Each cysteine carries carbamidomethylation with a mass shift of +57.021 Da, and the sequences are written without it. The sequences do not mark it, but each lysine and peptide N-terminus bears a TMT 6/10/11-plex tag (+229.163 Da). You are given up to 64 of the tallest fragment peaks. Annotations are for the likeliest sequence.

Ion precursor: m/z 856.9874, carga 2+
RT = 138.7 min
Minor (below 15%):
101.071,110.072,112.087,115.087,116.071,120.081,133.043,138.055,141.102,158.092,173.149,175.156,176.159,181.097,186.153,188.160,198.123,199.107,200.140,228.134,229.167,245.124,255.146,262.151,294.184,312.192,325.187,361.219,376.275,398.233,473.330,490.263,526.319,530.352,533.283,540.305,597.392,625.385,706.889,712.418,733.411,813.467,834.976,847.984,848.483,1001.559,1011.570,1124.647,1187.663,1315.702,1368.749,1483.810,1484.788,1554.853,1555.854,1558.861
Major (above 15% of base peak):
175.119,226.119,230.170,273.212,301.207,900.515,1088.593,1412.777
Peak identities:
- y1, 175.119
- y2, 262.151
- y3, 361.219
- y4, 490.263
- y8, 900.515
- y9, 1001.559
- y10, 1088.593
- y11, 1187.663
- y13, 1412.777
- y13^2+, 706.889
- b1, 301.207
- b3, 526.319
- b4, 625.385
- b5, 712.418
- b6, 813.467
- b8, 1011.570
- b9, 1124.647
- y1-17, 158.092
- y2-17, 245.124
- a1, 273.212
- a4, 597.392
- parent-18^2+, 847.984
- parent-17^2+, 848.483
- internal TP-18, 181.097
- internal PQ-28, 198.123
- internal TP, 199.107
- internal QV-28, 200.140
- internal PQ, 226.119
- internal QV, 228.134
- internal PTL-18, 294.184
- internal PTL, 312.192
- internal PQV, 325.187
- internal PTLVE, 540.305
- immonium Q, 101.071
- immonium R-17, 112.087
- cleaved tag, 230.170
First choice: APQVSTPTLVEVSR
Probability: 0.99
Mods: only the fixed ones | Molecular formula: C72[13C]4H130N19[15N]O24 | Cleavages seen: 11 of 13 | From protein: Albumin (ALB, P49822) | Residues: 439-452 | Order taken from the database: P2-Q3, P7-T8

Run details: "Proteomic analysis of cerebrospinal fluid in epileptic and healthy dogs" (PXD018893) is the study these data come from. The analysed material came from Canis lupus familiaris. Cerebrospinal fluid proteomes of healthy dogs, dogs with idiopathic epilepsy with or without antiepileptic medication, and dogs with seizures due to structural brain abnormalities were compared. Individual samples were TMT-labelled and multiplexed with a pooled internal standard. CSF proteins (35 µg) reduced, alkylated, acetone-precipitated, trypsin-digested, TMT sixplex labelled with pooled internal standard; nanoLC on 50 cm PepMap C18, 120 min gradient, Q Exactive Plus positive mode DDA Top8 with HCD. Proteolysis was carried out with trypsin. The mass spectrometer was Q Exactive Plus.